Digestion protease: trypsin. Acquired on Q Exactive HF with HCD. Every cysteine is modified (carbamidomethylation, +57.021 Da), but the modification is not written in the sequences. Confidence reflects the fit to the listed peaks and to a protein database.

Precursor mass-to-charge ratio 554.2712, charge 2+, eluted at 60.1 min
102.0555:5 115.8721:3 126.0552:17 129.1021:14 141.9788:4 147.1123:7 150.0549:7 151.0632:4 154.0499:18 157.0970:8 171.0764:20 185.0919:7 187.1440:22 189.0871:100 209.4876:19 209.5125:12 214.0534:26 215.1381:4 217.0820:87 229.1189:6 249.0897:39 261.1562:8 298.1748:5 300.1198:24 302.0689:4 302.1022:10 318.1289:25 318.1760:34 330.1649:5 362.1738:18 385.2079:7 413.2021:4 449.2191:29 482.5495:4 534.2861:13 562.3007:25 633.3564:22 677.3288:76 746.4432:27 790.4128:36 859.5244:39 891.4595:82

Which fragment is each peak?
y1 +K = 147.11, y2 +N = 261.16, y3 +G = 318.18, y4 +M = 449.22, y5 +L = 562.30, y6 +D = 677.33, y7 +I = 790.41, y8 +T = 891.46, b2 +SE = 217.08, b3 +T = 318.13, y1-H2O = 129.10, y6-H2O++ = 330.16, b3-H2O = 300.12, b4-H2O = 413.20, a2 = 189.09, internal-TI-CO = 187.14, internal-TI = 215.14, internal-ID = 229.12, imm E = 102.06

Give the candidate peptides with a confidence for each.
1) SETIDLMGNK | firm

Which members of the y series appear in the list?
y1, y2, y3, y4, y5, y6, y7 and y8.